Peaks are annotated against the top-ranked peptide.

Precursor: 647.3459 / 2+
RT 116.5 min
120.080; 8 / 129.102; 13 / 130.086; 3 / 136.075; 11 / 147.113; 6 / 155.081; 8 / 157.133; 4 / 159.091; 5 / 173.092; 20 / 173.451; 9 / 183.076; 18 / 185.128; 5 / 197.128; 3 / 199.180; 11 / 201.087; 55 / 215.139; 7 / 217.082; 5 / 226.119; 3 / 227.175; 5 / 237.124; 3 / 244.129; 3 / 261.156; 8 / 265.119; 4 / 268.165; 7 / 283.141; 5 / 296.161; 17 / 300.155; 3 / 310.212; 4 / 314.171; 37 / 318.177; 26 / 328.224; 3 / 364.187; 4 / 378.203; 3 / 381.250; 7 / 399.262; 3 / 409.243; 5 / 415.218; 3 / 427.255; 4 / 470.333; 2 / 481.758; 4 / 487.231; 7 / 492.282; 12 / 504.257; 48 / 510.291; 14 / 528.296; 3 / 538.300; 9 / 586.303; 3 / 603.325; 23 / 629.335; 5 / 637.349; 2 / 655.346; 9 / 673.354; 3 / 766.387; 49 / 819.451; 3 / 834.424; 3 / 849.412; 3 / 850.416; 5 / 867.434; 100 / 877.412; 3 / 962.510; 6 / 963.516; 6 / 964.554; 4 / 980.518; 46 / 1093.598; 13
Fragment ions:
- y1+, 147.11
- y2+, 261.16
- y3+, 318.18
- y4+, 504.26
- y5+, 603.33
- y6+, 766.39
- y7+, 867.43
- y8+, 980.52
- y9+, 1093.60
- b2+, 201.09
- b3+, 314.17
- b4+, 427.26
- y1-H2O+, 129.10
- y1-NH3+, 130.09
- y2-NH3+, 244.13
- y4-NH3+, 487.23
- y5-NH3+, 586.30
- y7-NH3+, 850.42
- y8-H2O+, 962.51
- y8-H2O++, 481.76
- y9-H2O++, 538.30
- b2-H2O+, 183.08
- b3-H2O+, 296.16
- b4-H2O+, 409.24
- b5-H2O+, 510.29
- b6-H2O+, 673.35
- a2+, 173.09
- a4+, 399.26
- int(AL-CO), 157.13
- int(AL), 185.13
- int(LT-H2O), 197.13
- int(LL-CO), 199.18
- int(LT), 215.14
- int(LL), 227.18
- int(TY-CO), 237.12
- int(TY), 265.12
- int(LLT-H2O), 310.21
- int(LLT), 328.22
- int(TYV), 364.19
- int(LTY), 378.20
- Imm-Y, 136.08
- Imm-W, 159.09
- y8-H2O+ isotope, 963.52
Suggested sequence: EALLTYVWGNK (prob. 0.99)
Mods: none; Formula: C61H92N14O17; Calculated mass: 1292.6765 Da; Share of listed intensity explained: 85%; Observed mass: 1292.677 Da

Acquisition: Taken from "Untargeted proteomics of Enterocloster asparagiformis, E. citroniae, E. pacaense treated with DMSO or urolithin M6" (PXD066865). Sample details: material: cell lysate; treatment: vehicle (DMSO); time: 4 h. Digestion of the proteins employed trypsin. Source instrument: Orbitrap Fusion.